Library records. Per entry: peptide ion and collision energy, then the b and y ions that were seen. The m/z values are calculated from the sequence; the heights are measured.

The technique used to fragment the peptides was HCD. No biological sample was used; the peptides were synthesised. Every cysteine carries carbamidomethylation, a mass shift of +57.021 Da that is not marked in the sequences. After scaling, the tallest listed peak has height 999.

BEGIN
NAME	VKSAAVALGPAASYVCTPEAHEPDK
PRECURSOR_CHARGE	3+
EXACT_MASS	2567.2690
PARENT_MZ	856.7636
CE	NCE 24
MZ & int & ion \\
147.113 & 134 & y1+ \\
228.171 & 331 & b2+ \\
315.203 & 152 & b3+ \\
359.193 & 335 & y3+ \\
457.277 & 293 & b5+ \\
461.717 & 159 & y8++ \\
488.235 & 230 & y4+ \\
556.345 & 414 & b6+ \\
627.382 & 317 & b7+ \\
740.466 & 475 & b8+ \\
797.488 & 263 & b9+ \\
802.357 & 201 & y14++ \\
886.401 & 554 & y16++ \\
914.912 & 999 & y17++ \\
922.427 & 688 & y8+ \\
971.454 & 359 & y18++ \\
1006.973 & 479 & y19++ \\
1023.474 & 389 & y9+ \\
1056.507 & 406 & y20++ \\
1092.026 & 350 & y21++ \\
1171.060 & 530 & y23++ \\
1183.505 & 580 & y10+ \\
1532.669 & 170 & y13+ \\
END

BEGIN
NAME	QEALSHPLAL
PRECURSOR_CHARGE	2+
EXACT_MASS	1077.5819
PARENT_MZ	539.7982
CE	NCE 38
MZ & int & ion \\
132.102 & 999 & y1+ \\
203.139 & 331 & y2+ \\
258.108 & 157 & b2+ \\
329.146 & 102 & b3+ \\
413.276 & 604 & y4+ \\
550.335 & 82 & y5+ \\
637.367 & 146 & y6+ \\
666.321 & 61 & b6+ \\
821.488 & 152 & y8+ \\
950.531 & 46 & y9+ \\
END

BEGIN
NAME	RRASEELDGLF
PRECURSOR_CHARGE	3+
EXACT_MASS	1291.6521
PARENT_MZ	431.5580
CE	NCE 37
MZ & int & ion \\
157.108 & 12 & b2++ \\
166.086 & 744 & y1+ \\
236.143 & 19 & b4++ \\
279.170 & 9 & y2+ \\
300.664 & 109 & b5++ \\
313.210 & 9 & b2+ \\
365.186 & 428 & b6++ \\
384.247 & 6 & b3+ \\
421.728 & 117 & b7++ \\
479.241 & 999 & b8++ \\
507.752 & 558 & b9++ \\
564.294 & 16 & b10++ \\
600.321 & 19 & b5+ \\
729.364 & 31 & b6+ \\
842.448 & 12 & b7+ \\
957.475 & 8 & b8+ \\
1014.496 & 58 & b9+ \\
END

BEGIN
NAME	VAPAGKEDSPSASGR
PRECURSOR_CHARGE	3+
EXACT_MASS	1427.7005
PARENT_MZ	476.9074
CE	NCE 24
MZ & int & ion \\
171.113 & 197 & b2+ \\
287.651 & 125 & y6++ \\
319.172 & 22 & y3+ \\
390.210 & 46 & y4+ \\
477.242 & 610 & y5+ \\
545.760 & 113 & y11++ \\
574.294 & 83 & y6+ \\
581.278 & 145 & y12++ \\
629.805 & 999 & y13++ \\
661.326 & 36 & y7+ \\
665.323 & 93 & y14++ \\
855.421 & 28 & b9+ \\
905.396 & 24 & y9+ \\
END

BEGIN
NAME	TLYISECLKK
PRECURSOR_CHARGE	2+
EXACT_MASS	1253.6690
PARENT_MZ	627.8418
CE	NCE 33
MZ & int & ion \\
147.113 & 430 & y1+ \\
215.139 & 577 & b2+ \\
275.208 & 162 & y2+ \\
378.202 & 237 & b3+ \\
520.776 & 126 & y8++ \\
548.323 & 164 & y4+ \\
677.365 & 110 & y5+ \\
764.397 & 812 & y6+ \\
877.481 & 579 & y7+ \\
1040.544 & 999 & y8+ \\
END

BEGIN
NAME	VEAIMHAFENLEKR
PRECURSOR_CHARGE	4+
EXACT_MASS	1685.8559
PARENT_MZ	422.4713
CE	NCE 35
MZ & int & ion \\
175.119 & 999 & y1+ \\
229.118 & 693 & b2+ \\
273.174 & 152 & y4++ \\
303.214 & 872 & y2+ \\
381.868 & 239 & y9+++ \\
425.549 & 87 & y10+++ \\
432.257 & 733 & y3+ \\
468.251 & 143 & y7++ \\
503.769 & 239 & y8++ \\
545.341 & 334 & y4+ \\
572.299 & 990 & y9++ \\
637.819 & 256 & y10++ \\
659.383 & 465 & y5+ \\
788.426 & 410 & y6+ \\
935.495 & 624 & y7+ \\
1006.532 & 885 & y8+ \\
1143.591 & 65 & y9+ \\
END